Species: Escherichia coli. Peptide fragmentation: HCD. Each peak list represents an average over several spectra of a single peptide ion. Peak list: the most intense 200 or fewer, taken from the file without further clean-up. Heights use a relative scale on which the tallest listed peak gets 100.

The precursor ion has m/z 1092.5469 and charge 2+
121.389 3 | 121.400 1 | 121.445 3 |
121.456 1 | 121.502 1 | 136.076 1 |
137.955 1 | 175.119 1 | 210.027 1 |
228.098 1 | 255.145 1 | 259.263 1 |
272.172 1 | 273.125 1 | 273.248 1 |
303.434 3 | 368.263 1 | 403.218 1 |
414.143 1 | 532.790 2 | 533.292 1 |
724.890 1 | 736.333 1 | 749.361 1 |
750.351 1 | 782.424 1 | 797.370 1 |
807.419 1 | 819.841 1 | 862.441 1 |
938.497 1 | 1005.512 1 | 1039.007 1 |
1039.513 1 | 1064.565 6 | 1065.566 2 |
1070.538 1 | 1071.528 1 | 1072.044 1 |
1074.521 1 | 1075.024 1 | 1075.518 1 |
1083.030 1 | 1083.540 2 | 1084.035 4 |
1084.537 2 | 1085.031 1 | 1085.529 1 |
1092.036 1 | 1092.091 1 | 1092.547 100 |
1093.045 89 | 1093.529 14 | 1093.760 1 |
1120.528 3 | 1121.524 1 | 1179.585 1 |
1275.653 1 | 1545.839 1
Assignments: imm(Y) at 136.076, y1 at 175.119, y2-NH3 at 255.145, y2 at 272.172, GAGS internal at 273.125, y3 at 403.218, y13²⁺ at 724.890, b8 at 736.333, y7 at 807.419, b11 at 1005.512, y9 at 1064.565, y9 iso1 at 1065.566, precursor-H2O²⁺ at 1083.540, precursor-NH3²⁺ at 1084.035, precursor-NH3²⁺ iso1 at 1084.537, precursor-NH3²⁺ iso2 at 1085.031, precursor-NH3²⁺ iso3 at 1085.529, precursor²⁺ at 1092.547, precursor²⁺ iso1 at 1093.045, precursor²⁺ iso2 at 1093.529, b12 at 1120.528, b12 iso1 at 1121.524, y10 at 1179.585, y11-NH3 at 1275.653
Rank 1: YGAGSSVNGVIDTRYGALMPR (probable, 90%)
Molecular formula: C94H150N28O30S | Matched intensity: 89% | Residues the ladder does not order: Y1-N8, G9-I11, T13-R14, Y15-L18